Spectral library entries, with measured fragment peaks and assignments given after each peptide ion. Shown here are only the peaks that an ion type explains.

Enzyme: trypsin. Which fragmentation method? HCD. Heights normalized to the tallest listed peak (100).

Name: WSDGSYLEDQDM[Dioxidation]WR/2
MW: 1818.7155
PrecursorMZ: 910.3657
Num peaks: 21
136.08 46 Imm-Y
158.09 9 y1-17
159.09 100 Imm-W
175.12 85 y1
242.08 5 internal SDG-18
260.09 16 internal SDG
274.12 5 b2
344.17 14 y2-17
347.12 4 internal SDGS
361.20 15 y2
524.23 32 y3
750.29 5 y5-17
767.31 31 y5
882.34 32 y6
901.36 17 precursor-18^2+
993.37 11 y7-18
1011.38 44 y7
1124.47 36 y8
1287.51 18 y9
1431.59 22 y11
1633.64 13 y13
Chance of being right: 0.85

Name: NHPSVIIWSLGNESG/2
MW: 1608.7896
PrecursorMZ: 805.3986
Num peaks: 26
145.06 5 y2-18
159.09 41 Imm-W
163.07 6 y2
171.11 6 internal LG
172.07 30 internal GN
173.13 5 internal SL-28
185.16 14 internal VI-28
201.12 13 internal SL
213.16 43 internal VI
224.11 6 a2
235.08 52 b2-17
244.09 16 internal NE
252.11 100 b2
274.10 11 y3-18
285.16 8 internal LGN
301.11 12 internal GNE
397.24 27 internal PSVI
414.20 7 internal LGNE
436.19 12 b4
517.25 16 b5-18
535.26 39 b5
631.32 8 b6-17
648.34 75 b6
761.43 77 b7
947.50 12 b8
1016.53 15 b9-18
Chance of being right: 0.99

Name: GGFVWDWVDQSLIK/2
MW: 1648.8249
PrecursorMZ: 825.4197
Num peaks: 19
120.08 100 Imm-F
129.10 4 y1-18
130.09 3 y1-17
147.11 9 y1
159.09 28 Imm-W
173.13 1 internal SL-28
201.12 2 internal SL
244.09 3 internal DQ
260.20 3 y2
262.12 29 b3
274.12 3 internal WD-28
302.11 11 internal WD
331.12 3 internal DQS
373.28 3 y3
401.18 2 internal VWD
460.31 3 y4
588.37 3 y5
802.47 3 y7
1103.56 7 y9
Chance of being right: 0.99

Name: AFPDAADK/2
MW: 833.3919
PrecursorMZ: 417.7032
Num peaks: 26
70.07 53 Imm-P
84.08 7 Imm-K-17
120.08 100 Imm-F
129.10 9 y1-18
130.09 5 y1-17
147.11 12 y1
159.08 1 internal DA-28
185.09 6 internal PD-28
187.07 4 internal DA
191.12 80 a2
213.09 15 internal PD
219.11 8 b2
244.13 2 y2-18
258.11 3 internal DAA
262.14 13 y2
284.12 17 internal PDA
299.64 1 y6-18^2+
308.65 29 y6^2+
333.18 9 y3
355.16 9 internal PDAA
373.13 2 internal DAAD
404.21 18 y4
470.19 12 internal PDAAD
519.24 19 y5
598.28 2 y6-18
616.29 26 y6
Chance of being right: 0.99